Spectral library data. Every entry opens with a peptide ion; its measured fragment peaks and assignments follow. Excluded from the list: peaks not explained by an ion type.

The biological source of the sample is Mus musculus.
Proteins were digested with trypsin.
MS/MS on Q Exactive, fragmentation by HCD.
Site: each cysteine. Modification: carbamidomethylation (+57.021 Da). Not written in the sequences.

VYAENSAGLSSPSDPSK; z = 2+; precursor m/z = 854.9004
> 129.10 11.3 [y1-H2O]
> 136.08 75.6 [immonium Y]
> 201.09 17.6 [AE internal]
> 234.14 11.5 [y2]
> 235.11 22.1 [YA internal]
> 235.14 83.3 [a2]
> 263.14 73.2 [b2]
> 282.11 9.8 [PSD-H2O internal]
> 300.12 19.8 [PSD internal]
> 313.19 7.5 [y3-H2O]
> 315.13 21.7 [AEN internal]
> 331.20 97.7 [y3]
> 334.17 27.8 [b3]
> 364.15 17.9 [YAE internal]
> 446.22 9.7 [y4]
> 463.22 10.5 [b4]
> 630.31 100.0 [y6]
> 715.33 9.7 [y15-NH3²⁺]
> 717.34 43.8 [y7]
> 804.37 83.9 [y8]
> 917.45 12.6 [y9]
> 974.48 69.2 [y10]
> 1045.51 49.8 [y11]
> 1132.54 40.8 [y12]
> 1246.59 33.2 [y13]
> 1375.63 14.3 [y14]
> 1446.67 23.3 [y15]
Match confidence: 99%